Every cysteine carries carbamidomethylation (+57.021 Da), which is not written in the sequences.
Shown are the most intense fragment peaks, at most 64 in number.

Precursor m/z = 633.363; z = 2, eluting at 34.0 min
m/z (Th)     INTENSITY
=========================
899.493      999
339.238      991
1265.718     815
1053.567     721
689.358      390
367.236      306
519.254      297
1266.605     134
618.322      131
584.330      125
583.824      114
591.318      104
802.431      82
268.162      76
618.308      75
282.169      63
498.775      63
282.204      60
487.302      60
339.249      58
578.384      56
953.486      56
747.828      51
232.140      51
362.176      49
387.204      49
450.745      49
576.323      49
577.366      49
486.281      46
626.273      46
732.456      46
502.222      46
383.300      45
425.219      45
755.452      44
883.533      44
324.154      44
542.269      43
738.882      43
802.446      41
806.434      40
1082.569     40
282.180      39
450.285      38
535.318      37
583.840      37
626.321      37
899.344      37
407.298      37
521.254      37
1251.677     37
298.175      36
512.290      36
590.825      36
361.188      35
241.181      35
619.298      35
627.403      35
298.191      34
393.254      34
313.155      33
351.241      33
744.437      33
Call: VLT[Dehydrated]APLAVSAEGR (prob. 90%)
Modified residues: dehydration on T3; Molecular formula: C56H96N16O17; Calculated mass: 1264.7139 Da; Matched intensity: 69%; Bond coverage: 9 of 12; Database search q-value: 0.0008; Source protein: 2-polyprenyl-6-methoxyphenol hydroxylase (CCNA_00106, A0A0H3C4H9); Position in protein: 171-183; Protein's organism: Caulobacter vibrioides; Observed mass: 1264.711 Da
Ion assignments:
232.140 → y2
282.180 → internal APL
339.238 → a4
361.188 → y3
367.236 → b4
502.222 → y5-NH3
519.254 → y5
577.366 → b6
583.824 → y12++
584.330 → y12++ isotope
618.322 → y6
689.358 → y7
802.446 → y8
899.493 → y9
1053.567 → y11
1265.718 → prec

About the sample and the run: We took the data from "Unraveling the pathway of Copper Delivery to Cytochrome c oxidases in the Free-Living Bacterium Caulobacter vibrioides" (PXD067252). Sample organism: Caulobacter vibrioides NA1000. The sample: strain: NA1000; material: whole cells. Digested with trypsin. These spectra were measured on timsTOF Pro.